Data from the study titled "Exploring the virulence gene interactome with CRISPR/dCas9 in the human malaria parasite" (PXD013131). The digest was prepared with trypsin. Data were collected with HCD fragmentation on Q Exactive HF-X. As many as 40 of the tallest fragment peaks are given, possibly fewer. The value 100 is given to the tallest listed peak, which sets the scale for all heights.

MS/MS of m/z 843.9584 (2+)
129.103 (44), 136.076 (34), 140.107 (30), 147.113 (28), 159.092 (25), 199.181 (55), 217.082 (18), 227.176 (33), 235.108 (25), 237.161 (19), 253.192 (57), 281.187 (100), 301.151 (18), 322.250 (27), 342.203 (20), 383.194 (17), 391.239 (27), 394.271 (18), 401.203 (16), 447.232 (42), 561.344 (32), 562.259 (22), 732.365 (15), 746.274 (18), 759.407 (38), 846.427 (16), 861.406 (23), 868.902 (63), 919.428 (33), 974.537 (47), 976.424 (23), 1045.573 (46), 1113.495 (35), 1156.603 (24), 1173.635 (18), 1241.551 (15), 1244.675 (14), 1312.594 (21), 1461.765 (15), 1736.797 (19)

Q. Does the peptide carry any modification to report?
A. Negative.

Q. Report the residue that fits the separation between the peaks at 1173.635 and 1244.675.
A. Difference 71.040, in line with alanine (A) (residue mass 71.037).

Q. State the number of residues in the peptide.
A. Its length is 16 residues.

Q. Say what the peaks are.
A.
m/z 129.10: y(1)-H2O
m/z 147.11: y(1)
m/z 199.18: a(2)
m/z 227.18: b(2)
m/z 301.15: int. TAQ
m/z 342.20: b(3)
m/z 391.24: y(3)
m/z 401.20: int. LDTA
m/z 561.34: y(5)
m/z 974.54: y(9)
m/z 1045.57: y(10)
m/z 1156.60: y(11)-NH3
m/z 1173.64: y(11)
m/z 1244.68: y(12)

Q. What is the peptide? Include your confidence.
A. ILDTAQAGDQIGIMLK - almost certain, 99%

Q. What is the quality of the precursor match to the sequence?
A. From the calculated m/z, 843.9584, an error of 0.0 ppm follows.